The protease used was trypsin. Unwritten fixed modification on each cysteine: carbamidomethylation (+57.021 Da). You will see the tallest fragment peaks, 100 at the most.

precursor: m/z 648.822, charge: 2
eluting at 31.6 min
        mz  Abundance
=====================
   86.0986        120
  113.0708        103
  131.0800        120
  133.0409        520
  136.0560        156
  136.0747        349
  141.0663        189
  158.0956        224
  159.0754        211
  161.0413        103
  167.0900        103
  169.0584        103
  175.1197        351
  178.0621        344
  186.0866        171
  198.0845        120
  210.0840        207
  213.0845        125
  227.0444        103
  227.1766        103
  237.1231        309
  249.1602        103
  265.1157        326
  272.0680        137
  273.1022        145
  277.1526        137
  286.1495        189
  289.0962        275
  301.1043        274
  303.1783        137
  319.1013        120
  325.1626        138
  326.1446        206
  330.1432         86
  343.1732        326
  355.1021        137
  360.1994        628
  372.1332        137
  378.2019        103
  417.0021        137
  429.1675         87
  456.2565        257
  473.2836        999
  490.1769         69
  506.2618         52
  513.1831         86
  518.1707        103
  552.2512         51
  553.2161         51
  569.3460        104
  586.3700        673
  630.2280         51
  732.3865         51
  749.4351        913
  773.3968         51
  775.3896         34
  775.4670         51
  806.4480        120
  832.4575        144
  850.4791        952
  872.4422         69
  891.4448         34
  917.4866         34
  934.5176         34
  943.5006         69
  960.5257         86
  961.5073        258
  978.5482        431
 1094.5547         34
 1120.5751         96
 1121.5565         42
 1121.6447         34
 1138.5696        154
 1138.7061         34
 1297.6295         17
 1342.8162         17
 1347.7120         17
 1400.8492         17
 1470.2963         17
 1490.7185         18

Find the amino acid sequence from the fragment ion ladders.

The precursor is at m/z 648.822, its charge is 2+, and its neutral mass is 1295.629 Da.

The y-ion series, read from the C-terminus, with a start of 19.018 (water plus a proton):
y1 175.1197: +156.1019 = R
y2 303.1783: +128.0586 = Q
y3 360.1994: +57.0211 = G
y4 473.2836: +113.0842 = L/I
y5 586.3700: +113.0864 = L/I
y6 749.4351: +163.0651 = Y
y7 850.4791: +101.0440 = T
y8 978.5482: +128.0691 = Q
y9 1138.5696: +160.0214 = C(+57.02)
The gap from the last y ion to the whole peptide (MH+) is 158.07, which corresponds to perhaps A + S, or G + T (order unknown)

Together the steps give {158.07}CQTYLLGQR, with each open stretch written as its mass. Any L could be I.

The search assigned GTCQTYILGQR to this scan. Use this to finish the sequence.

158.07 Da is GT, whose residues add up to 158.069.
Whole peptide: calculated 1295.629 Da, measured 1295.629.

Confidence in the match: 99%
Peak labels:
mz,ion
175.1197,y1
303.1783,y2
360.1994,y3
473.2836,y4
586.3700,y5
749.4351,y6
850.4791,y7
978.5482,y8
1138.5696,y9
159.0754,b2
158.0956,y1-17
286.1495,y2-17
343.1732,y3-17
456.2565,y4-17
569.3460,y5-17
832.4575,y7-18
960.5257,y8-18
961.5073,y8-17
1120.5751,y9-18
1121.5565,y9-17
141.0663,b2-18
131.0800,a2
186.0866,int(GQ)
227.1766,int(IL)
237.1231,int(TY-28)
249.1602,int(YI-28)
265.1157,int(TY)
277.1526,int(YI)
289.0962,int(CQ)
378.2019,int(TYI)
506.2618,int(QTYI)
553.2161,int(CQTY)
86.0986,L/I immonium
133.0409,C(cam) immonium
136.0747,Y immonium